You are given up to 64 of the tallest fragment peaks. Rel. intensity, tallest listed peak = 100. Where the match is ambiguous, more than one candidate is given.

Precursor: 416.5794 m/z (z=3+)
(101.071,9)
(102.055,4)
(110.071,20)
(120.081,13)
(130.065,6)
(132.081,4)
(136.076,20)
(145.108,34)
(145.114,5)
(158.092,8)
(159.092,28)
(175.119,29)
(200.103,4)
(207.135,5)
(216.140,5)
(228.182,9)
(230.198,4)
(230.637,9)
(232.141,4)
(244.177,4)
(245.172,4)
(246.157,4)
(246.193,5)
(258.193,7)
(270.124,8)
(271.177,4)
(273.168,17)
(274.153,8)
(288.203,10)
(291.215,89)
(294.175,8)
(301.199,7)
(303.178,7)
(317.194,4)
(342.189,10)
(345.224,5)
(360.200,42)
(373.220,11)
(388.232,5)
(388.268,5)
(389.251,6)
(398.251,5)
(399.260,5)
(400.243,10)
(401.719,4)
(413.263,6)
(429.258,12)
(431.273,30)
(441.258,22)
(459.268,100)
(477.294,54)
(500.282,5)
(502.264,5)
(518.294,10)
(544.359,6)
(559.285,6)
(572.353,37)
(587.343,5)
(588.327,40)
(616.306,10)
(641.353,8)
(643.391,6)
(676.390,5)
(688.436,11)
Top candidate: (itraq4)-QSVIAQWK(itraq4)
Certainty: 0.90
PTMs: an iTRAQ 4-plex tag on the N-terminus and an iTRAQ 4-plex tag on K8
Chemical formula: C52[13C]6H94N14[15N]2O14
Calculated mass: 1246.7277 Da
Explained intensity: 62%
Protein's organism: Mus musculus
Neutral mass: 1246.716 Da
Residues whose order the peaks leave open: none
Annotated peaks: 101.07: Imm-Q, 145.11: cleaved tag, 159.09: Imm-W, 200.10: int(AQ), 230.64: y2-NH3++, 245.17: a1, 273.17: b1, 291.22: y1, 303.18: y3++, 342.19: b2-H2O, 360.20: b2, 431.27: a3, 441.26: b3-H2O, 459.27: b3, 477.29: y2, 544.36: a4, 572.35: b4, 587.34: y3-H2O, 588.33: y3-NH3, 643.39: b5, 676.39: y4

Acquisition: The biological material was derived from Mus musculus. The sample: material: sperm; itraq mix: Cmtm4 knockout and wild type. The enzyme used for digestion was trypsin. The spectra were recorded on Q Exactive.